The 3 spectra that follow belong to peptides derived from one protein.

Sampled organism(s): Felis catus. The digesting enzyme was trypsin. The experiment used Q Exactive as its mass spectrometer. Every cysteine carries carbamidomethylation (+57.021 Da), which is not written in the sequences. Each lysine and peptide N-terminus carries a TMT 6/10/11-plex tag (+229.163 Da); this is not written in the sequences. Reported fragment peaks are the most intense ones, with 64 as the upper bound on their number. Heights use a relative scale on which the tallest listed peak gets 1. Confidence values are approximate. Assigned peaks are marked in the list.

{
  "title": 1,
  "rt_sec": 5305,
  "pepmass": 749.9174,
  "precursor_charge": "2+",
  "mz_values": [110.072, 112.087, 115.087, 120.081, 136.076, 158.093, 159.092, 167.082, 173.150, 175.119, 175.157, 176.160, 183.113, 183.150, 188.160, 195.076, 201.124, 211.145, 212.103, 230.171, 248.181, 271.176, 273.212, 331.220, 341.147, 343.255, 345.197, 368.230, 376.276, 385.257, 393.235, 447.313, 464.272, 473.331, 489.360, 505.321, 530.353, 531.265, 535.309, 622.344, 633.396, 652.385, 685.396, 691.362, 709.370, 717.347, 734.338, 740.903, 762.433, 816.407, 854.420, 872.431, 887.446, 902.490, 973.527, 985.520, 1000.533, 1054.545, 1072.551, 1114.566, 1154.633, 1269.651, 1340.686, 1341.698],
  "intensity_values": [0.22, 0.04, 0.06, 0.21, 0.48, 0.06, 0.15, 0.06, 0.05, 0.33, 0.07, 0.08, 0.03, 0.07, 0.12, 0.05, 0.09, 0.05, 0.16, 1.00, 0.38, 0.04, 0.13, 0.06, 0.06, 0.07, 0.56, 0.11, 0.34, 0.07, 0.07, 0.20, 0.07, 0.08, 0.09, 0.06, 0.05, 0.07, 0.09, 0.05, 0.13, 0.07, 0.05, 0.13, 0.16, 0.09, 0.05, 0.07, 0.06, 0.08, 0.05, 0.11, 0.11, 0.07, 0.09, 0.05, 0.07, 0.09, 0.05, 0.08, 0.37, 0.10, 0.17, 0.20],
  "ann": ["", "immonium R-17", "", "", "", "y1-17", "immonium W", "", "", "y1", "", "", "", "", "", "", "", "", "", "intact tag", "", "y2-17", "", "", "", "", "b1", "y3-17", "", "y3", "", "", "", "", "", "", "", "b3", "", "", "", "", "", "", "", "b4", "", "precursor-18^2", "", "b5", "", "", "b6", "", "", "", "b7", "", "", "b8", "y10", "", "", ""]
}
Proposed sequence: N(deam)GEWVALNPLR [confident, 99%]

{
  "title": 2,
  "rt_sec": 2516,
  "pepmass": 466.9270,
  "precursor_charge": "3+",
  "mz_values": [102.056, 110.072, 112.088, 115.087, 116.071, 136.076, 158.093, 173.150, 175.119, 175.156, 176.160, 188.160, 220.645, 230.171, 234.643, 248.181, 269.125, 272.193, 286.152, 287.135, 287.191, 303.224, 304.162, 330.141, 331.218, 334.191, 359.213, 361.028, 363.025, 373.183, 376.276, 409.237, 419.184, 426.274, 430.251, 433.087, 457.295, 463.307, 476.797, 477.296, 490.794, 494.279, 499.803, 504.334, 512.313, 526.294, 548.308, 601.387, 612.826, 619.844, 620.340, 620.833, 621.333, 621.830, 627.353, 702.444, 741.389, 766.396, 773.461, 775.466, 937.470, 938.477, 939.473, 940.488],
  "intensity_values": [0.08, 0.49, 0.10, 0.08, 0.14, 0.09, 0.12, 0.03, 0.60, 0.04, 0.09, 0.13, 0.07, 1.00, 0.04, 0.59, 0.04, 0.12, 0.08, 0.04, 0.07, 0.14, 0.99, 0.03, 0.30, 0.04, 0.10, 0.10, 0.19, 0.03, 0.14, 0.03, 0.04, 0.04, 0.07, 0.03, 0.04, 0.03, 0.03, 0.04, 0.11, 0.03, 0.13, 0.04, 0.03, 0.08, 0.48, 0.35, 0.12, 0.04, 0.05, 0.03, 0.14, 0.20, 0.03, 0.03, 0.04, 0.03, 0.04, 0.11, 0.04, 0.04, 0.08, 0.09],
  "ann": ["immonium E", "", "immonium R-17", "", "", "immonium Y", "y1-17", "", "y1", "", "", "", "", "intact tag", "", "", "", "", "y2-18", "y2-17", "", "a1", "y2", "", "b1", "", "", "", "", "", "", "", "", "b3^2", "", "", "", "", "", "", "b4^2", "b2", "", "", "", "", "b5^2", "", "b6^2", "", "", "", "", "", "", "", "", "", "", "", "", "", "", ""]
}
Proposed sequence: TYKEN(deam)ER [confident, 99%]

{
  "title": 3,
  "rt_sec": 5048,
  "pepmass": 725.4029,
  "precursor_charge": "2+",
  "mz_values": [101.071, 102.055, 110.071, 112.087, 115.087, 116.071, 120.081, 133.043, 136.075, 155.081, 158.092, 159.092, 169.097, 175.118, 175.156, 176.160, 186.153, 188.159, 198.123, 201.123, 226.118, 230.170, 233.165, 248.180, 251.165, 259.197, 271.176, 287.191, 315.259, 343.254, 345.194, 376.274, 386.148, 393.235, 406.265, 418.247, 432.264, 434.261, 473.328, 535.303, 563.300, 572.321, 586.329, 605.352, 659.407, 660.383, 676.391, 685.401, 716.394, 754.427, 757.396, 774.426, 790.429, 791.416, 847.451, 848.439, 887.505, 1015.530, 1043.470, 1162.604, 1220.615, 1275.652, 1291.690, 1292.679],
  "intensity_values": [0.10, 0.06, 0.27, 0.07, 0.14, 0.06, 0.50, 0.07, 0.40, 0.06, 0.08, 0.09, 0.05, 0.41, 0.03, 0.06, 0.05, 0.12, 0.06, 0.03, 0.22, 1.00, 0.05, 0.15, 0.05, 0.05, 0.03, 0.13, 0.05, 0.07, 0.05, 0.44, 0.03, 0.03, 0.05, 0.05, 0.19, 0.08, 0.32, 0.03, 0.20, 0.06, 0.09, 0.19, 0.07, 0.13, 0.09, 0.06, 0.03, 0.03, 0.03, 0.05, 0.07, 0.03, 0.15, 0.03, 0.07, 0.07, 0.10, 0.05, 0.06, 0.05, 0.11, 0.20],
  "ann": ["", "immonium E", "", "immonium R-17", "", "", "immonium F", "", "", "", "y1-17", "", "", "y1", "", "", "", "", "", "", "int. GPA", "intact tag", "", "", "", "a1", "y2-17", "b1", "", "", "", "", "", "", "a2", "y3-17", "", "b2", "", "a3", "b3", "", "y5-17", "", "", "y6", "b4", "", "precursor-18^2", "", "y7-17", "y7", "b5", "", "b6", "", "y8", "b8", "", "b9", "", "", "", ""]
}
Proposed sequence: GFEINGPAFIR [confident, 99%]

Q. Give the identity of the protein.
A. Sushi domain-containing protein (CFH, A0ABI7ZF47).

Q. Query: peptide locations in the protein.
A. NGEWVALNPLR (68-78), TYKENER (226-232), GFEINGPAFIR (969-979).

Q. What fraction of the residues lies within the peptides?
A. That is 29 of 1181 residues, so 2%.